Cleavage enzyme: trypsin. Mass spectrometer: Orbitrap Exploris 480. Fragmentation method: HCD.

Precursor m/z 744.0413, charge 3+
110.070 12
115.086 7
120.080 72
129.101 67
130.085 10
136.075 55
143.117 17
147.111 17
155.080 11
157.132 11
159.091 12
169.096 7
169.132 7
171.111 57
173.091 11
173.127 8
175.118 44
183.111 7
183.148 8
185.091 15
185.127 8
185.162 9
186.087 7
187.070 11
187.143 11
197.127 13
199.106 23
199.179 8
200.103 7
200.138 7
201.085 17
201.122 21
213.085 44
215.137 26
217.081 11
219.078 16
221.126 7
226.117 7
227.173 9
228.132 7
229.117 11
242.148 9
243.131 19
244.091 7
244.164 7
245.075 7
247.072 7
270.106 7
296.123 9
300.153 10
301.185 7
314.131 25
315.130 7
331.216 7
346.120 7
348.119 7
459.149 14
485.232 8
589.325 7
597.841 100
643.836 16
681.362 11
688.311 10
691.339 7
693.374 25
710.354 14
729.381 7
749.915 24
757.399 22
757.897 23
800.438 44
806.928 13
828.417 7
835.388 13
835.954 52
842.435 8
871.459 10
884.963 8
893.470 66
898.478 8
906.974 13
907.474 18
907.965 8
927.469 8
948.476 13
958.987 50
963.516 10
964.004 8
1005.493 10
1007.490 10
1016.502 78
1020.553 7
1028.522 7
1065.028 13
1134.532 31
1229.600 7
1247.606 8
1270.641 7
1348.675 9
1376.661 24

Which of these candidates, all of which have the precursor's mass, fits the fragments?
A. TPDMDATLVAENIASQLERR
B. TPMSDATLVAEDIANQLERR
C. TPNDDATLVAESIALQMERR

A; TPDMDATLVAENIASQLERR. The b and y ion matches total 13 for A, 7 for B and 6 for C.

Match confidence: 0.99
Peak identities:
a2	171.111
y1	175.118
b2	199.106
b3-H2O	296.123
int VAE	300.153
b3	314.131
int AEN	315.130
y2	331.216
int PDMD	459.149
y11++	643.836
y12++	693.374
y19+++	710.354
y13++	749.915
y14++	800.438
y15++	835.954
y7-NH3	842.435
y16-NH3++	884.963
y16++	893.470
y17++	958.987
y18-H2O++	1007.490
y18++	1016.502
y19++	1065.028